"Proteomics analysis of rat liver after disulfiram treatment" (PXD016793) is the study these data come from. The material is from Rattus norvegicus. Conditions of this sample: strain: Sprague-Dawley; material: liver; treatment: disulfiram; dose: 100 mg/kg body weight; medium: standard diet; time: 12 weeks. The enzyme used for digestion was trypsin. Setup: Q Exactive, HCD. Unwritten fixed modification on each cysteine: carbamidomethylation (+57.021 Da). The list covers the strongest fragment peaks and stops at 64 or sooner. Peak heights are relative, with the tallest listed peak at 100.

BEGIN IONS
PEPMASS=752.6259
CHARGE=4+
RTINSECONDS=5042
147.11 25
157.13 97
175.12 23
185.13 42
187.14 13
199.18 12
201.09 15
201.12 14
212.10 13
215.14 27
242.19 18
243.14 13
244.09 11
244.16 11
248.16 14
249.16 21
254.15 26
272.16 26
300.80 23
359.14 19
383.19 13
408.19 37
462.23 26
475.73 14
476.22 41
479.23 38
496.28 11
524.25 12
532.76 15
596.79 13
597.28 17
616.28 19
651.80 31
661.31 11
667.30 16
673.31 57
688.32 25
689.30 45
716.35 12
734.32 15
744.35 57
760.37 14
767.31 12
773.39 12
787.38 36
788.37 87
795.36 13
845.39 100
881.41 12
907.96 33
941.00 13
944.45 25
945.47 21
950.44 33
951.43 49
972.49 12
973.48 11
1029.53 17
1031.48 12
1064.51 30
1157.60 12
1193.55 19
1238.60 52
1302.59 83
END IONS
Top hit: ALN[+0.9840]DHHVYLEGTLLKPNM[+15.9949]VTAGHACTK (0.80) or ALN[+0.9840]DHHVYLEGTLLKP[+15.9949]NMVTAGHACTK (0.05)
Protein match: Fructose-bisphosphate aldolase (Aldob, F7FHU2); Species: Rattus norvegicus
Matched peaks, assuming the first:
147.11: y1 +K
248.16: y2 +T
408.19: y3 +C
479.23: y4 +A
616.28: y5 +H
673.31: y6 +G
744.35: y7 +A
845.39: y8 +T
944.45: y9 +V
1302.59: y12 +PNM[+15.9949]
651.80: y12 2+
907.96: y17 2+
972.49: y18 2+ +E
185.13: b2 +AL
689.30: b6
788.37: b7 +V
951.43: b8 +Y
476.22: b8 2+
1064.51: b9 +L
532.76: b9 2+
1193.55: b10 +E
597.28: b10 2+
1238.60: y12-CH4SO
524.25: b9-NH3 2+
667.30: b12-H2O 2+
157.13: a2
272.16: a3
760.37: a7
187.14: TL-CO internal
201.12: VT internal
212.10: PN internal
215.14: TL internal
242.19: LK internal
243.14: LE internal
359.14: PNM[+15.9949] internal